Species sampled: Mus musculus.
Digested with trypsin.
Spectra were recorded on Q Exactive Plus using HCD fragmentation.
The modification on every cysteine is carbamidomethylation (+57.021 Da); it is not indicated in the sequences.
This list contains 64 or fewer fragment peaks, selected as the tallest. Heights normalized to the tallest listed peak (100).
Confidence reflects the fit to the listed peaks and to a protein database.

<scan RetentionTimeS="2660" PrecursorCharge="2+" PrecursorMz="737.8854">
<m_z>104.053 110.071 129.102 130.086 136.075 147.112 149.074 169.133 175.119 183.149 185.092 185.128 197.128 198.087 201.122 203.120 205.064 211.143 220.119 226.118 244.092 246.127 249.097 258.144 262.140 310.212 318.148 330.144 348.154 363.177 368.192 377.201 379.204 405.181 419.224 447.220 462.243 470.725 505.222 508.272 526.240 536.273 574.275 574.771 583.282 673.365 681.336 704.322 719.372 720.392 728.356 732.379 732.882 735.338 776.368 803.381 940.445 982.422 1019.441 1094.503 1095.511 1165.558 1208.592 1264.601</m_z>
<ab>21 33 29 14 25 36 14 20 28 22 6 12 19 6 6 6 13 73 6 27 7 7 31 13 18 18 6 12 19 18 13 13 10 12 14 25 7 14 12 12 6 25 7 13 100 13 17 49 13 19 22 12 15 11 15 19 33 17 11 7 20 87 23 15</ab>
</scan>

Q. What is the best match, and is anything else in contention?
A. IPVPQHVAQDQDK
Estimated probability: 99%
Close rivals: none close

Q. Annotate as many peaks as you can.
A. 110.07 imm. H, 129.10 y1-H2O, 130.09 y1-NH3, 147.11 y1, 169.13 int PV-CO, 183.15 a2, 197.13 int PV, 211.14 b2, 226.12 int PQ, 244.09 int QD, 262.14 y2, 310.21 b3, 363.18 int PQH, 462.24 int VPQH, 470.73 y8^2+, 505.22 y4, 526.24 y9-NH3^2+, 574.28 y10-H2O^2+, 574.77 y10-NH3^2+, 583.28 y10^2+, 681.34 y12^2+, 704.32 y6, 803.38 y7, 940.45 y8, 1165.56 y10

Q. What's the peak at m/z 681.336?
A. The peak at m/z 681.336 is assigned to y12^2+, which represents the last 12 residues (PVPQHVAQDQDK), charge 2+.

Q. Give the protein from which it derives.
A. Probable leucine--tRNA ligase, mitochondrial (Lars2, Q8VDC0), residues 852 to 864.